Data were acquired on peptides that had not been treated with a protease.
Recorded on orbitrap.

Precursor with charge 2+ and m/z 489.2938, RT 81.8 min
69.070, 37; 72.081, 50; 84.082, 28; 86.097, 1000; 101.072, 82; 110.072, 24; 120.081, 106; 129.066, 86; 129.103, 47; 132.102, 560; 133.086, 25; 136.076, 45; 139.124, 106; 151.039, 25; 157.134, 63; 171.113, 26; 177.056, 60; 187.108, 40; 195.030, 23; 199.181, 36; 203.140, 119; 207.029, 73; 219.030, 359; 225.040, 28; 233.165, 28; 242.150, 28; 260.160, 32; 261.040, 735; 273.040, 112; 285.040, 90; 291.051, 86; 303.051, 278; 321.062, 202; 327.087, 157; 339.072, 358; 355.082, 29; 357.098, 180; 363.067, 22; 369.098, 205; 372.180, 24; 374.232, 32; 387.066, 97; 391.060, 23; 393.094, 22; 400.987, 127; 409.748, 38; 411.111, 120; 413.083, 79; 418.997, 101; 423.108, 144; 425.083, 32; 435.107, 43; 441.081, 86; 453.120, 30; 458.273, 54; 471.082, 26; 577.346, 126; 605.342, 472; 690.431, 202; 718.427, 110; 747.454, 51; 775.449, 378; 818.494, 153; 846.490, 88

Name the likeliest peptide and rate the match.
RLTSFIGAI
Match confidence: very strong

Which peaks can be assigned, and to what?
86.097 immonium L/I, 120.081 immonium F, 132.102 y1, 203.140 y2, 242.150 y3-H2O, 260.160 y3, 458.273 b4, 577.346 a5, 605.342 b5, 690.431 a6, 718.427 b6, 747.454 a7, 775.449 b7, 818.494 a8, 846.490 b8

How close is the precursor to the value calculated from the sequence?
Error in ppm: +2.5 (calculated m/z 489.2926).

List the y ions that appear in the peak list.
y1, y2 and y3.

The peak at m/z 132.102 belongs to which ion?
The ion observed at m/z 132.102 is y1. It represents the last residue (I), charge 1+.